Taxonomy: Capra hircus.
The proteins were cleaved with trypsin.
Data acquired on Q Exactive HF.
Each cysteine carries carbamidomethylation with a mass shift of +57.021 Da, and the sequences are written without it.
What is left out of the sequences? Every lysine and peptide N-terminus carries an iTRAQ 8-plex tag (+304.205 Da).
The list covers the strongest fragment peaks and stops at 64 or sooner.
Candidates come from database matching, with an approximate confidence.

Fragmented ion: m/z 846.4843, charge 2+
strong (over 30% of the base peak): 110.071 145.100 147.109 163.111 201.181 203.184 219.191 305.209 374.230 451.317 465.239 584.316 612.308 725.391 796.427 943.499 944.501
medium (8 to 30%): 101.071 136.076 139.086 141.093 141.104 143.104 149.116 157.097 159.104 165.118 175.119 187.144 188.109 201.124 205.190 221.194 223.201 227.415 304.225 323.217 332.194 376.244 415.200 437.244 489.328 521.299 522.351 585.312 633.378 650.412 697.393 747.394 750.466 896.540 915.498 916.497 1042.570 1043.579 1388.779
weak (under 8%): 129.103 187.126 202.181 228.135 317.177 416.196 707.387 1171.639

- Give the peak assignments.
  immonium Q 101.071
cleaved tag 305.209
int. FLA 332.194
a1 437.244
y1 451.317
b1 465.239
y2 522.351
a2 584.316
b2 612.308
y3-17 633.378
y3 650.412
a3 697.393
b3-18 707.387
b3 725.391
b4 796.427
y5 896.540
a5 915.498
b5 943.499
b6 1042.570

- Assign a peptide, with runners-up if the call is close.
  CFLAFVQAK - near certain